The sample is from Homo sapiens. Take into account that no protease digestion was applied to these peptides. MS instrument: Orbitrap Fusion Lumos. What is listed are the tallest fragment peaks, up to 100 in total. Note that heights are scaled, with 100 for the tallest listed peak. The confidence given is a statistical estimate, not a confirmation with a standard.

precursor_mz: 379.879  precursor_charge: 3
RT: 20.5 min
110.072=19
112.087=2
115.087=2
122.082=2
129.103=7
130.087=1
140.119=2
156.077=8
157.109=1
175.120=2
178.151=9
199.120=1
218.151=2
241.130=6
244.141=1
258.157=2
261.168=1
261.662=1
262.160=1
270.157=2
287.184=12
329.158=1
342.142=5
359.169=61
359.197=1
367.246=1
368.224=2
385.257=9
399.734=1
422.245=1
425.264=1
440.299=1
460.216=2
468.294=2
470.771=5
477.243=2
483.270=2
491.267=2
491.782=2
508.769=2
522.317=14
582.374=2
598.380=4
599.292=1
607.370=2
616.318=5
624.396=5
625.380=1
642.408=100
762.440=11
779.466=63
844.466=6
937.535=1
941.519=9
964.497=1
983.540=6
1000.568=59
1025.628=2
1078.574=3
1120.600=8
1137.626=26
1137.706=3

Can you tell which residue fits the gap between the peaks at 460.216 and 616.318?
Peak-to-peak difference 156.102; matches arginine (R), residue mass 156.101.

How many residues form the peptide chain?
The peptide has 9 residues.

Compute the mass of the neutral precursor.
1136.615 Da; that is (m/z − 1.00728) times 3.

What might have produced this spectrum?
#1 RSDTRPLRH (firm, 99%)

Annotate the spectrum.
[(779.466, "y6"), (359.169, "b3"), (1137.626, "precursor"), (110.072, "imm. H"), (522.317, "y4"), (762.440, "y6-17"), (156.077, "y1"), (616.318, "b5"), (342.142, "b3-17"), (460.216, "b4"), (491.267, "y8(2+)"), (112.087, "imm. R-17"), (483.270, "b8-17(2+)"), (491.782, "b8(2+)"), (468.294, "internal TRPL"), (367.246, "internal RPL"), (261.662, "y4(2+)"), (599.292, "b5-17"), (244.141, "b2"), (425.264, "y3"), (964.497, "y8-17")]

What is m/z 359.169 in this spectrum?
For m/z 359.169, the assignment is b3: the first 3 residues (RSD), charge 1+.